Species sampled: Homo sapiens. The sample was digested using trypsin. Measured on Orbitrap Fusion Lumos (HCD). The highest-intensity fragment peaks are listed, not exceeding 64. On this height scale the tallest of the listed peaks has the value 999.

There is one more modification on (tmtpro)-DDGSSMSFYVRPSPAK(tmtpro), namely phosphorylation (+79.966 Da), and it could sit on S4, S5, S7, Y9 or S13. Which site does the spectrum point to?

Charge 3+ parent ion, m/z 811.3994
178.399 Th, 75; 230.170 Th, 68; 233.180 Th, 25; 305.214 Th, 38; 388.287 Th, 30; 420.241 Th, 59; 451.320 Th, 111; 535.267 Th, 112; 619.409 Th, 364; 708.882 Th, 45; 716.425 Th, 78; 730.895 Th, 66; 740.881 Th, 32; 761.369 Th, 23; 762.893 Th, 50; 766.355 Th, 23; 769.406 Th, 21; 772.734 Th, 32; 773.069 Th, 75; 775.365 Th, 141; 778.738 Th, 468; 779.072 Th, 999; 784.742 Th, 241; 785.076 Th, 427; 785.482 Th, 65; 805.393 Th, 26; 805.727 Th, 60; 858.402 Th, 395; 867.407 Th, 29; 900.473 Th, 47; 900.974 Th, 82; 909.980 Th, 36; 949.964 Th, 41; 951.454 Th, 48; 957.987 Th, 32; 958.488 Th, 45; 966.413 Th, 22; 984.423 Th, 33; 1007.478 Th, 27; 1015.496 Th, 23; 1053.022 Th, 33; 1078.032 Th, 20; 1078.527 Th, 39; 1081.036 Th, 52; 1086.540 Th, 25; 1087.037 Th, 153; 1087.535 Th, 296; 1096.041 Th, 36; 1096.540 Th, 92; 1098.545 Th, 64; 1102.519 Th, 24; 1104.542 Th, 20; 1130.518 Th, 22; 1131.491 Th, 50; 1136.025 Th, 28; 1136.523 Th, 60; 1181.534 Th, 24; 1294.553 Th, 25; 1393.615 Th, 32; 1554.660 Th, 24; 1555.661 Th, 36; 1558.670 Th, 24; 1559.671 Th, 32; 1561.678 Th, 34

It sits on S13: (tmtpro)-DDGSSMSFYVRPS(ph)PAK(tmtpro). The ions b11++ at 775.365, b9+ at 1294.553 and b10+ at 1393.615 fit S13 and not Y9. S13, not S7, is consistent with b11++ at 775.365, b7+ at 984.423 and b8+ at 1131.491. The site that agrees with b11++ at 775.365, b7+ at 984.423 and b8+ at 1131.491 is S13 and not S5.

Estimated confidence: very high, 99%
What each peak is: 305.21 -> tag ion | 420.24 -> b1+ | 451.32 -> y1+ | 535.27 -> b2+ | 619.41 -> y3+ | 766.36 -> b5+ | 775.37 -> b11++ | 778.74 -> precursor-H3PO4+++ | 779.07 -> precursor-H3PO4+++ isotope | 785.48 -> y5-H3PO4+ | 805.39 -> precursor-H2O+++ | 805.73 -> precursor-NH3+++ | 858.40 -> b13-H3PO4++ | 900.47 -> y14-H3PO4++ | 900.97 -> y14-H3PO4++ isotope | 957.99 -> y15-H3PO4++ | 958.49 -> y15-H3PO4++ isotope | 966.41 -> b7-H2O+ | 984.42 -> b7+ | 1131.49 -> b8+ | 1294.55 -> b9+ | 1393.62 -> b10+